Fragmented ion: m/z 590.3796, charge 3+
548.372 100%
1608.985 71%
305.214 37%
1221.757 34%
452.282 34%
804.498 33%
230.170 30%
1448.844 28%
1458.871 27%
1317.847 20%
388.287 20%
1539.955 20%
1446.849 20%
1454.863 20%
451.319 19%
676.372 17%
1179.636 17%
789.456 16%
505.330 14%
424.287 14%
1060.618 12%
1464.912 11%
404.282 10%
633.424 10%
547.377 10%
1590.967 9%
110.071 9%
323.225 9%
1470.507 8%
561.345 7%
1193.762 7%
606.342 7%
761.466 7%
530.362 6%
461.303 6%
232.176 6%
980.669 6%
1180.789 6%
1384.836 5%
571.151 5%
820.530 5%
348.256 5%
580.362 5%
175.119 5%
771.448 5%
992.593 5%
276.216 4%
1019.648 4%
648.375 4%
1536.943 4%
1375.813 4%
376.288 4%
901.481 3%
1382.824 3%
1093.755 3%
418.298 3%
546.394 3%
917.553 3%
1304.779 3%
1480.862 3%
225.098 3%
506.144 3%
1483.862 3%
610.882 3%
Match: (+304.21)-FHSLK(+304.21)PK(+304.21)
Match confidence: high, 99%
Alternative assignments: none found
Mods: a TMTpro tag on the N-terminus, a TMTpro tag on K5 and a TMTpro tag on K7 | Elemental formula: C65[13C]21H140N14[15N]6O18 | Theoretical neutral mass: 1768.1181 Da | Mass error: -0.6 ppm | Intensity explained: 44% | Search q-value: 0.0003 | Order taken from the database: none
Ion assignments: immonium H = 110.071, cleaved tag = 305.214, a1 = 424.287, y1 = 451.319, b1 = 452.282, y2-H2O = 530.362, y4²⁺ = 547.377, y2 = 548.372, a2 = 561.345, int. SLK(+304.21) = 633.424, a3 = 648.375, b3 = 676.372, a4 = 761.466, b4-H2O = 771.448, b4 = 789.456, y3 = 980.669, y4 = 1093.755, y5 = 1180.789, a5 = 1193.762, b5 = 1221.757, y6 = 1317.847

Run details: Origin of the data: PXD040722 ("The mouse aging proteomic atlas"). Sample organism: Mus musculus. Conditions of this sample: strain: C57BL/6J; genotype: wild type; mixed in run: ages 6, 15, 24 and 30 months. The protease here was trypsin. Note that the instrument was Orbitrap Fusion Lumos.